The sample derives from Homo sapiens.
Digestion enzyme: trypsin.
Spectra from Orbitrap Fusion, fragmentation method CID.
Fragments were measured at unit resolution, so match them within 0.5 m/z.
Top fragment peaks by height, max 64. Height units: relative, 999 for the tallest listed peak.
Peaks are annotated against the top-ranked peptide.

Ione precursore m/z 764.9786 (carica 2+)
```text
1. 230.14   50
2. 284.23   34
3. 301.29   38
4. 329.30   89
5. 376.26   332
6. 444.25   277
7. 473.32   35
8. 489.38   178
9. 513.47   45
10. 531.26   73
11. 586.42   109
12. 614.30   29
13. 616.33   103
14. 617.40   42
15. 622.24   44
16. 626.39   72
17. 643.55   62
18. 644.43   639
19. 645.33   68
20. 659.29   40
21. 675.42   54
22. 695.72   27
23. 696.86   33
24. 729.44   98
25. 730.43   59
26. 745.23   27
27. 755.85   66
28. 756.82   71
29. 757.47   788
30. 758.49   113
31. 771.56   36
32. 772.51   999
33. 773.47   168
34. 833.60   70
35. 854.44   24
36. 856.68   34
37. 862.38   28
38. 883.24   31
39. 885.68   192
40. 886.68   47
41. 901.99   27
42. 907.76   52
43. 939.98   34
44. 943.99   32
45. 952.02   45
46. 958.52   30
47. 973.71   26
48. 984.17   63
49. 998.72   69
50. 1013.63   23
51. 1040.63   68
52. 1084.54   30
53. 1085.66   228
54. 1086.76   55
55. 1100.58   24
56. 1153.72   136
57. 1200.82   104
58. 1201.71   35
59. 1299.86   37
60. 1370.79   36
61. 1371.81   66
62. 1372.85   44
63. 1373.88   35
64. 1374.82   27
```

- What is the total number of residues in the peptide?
  Residues: 9.

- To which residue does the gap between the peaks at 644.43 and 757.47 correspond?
  The gap amounts to 113.04; the matching residue is leucine or isoleucine (L/I) at residue mass 113.08.

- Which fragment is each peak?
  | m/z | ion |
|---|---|
| 301.29 | a1+ |
| 329.30 | b1+ |
| 376.26 | y1+ |
| 444.25 | b2+ |
| 489.38 | y2+ |
| 531.26 | b3+ |
| 616.33 | a4+ |
| 626.39 | b4-H2O+ |
| 644.43 | b4+ |
| 645.33 | b4+ isotope |
| 675.42 | y3+ |
| 729.44 | a5+ |
| 757.47 | b5+ |
| 758.49 | b5+ isotope |
| 772.51 | y4+ |
| 773.47 | y4+ isotope |
| 854.44 | b6+ |
| 885.68 | y5+ |
| 886.68 | y5+ isotope |
| 998.72 | y6+ |
| 1040.63 | b7+ |
| 1085.66 | y7+ |
| 1086.76 | y7+ isotope |
| 1153.72 | b8+ |
| 1200.82 | y8+ |
| 1201.71 | y8+ isotope |

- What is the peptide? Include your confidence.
  (tmt)-VDSLIPWIK(tmt)
Match probability: 99%
Other candidates: none close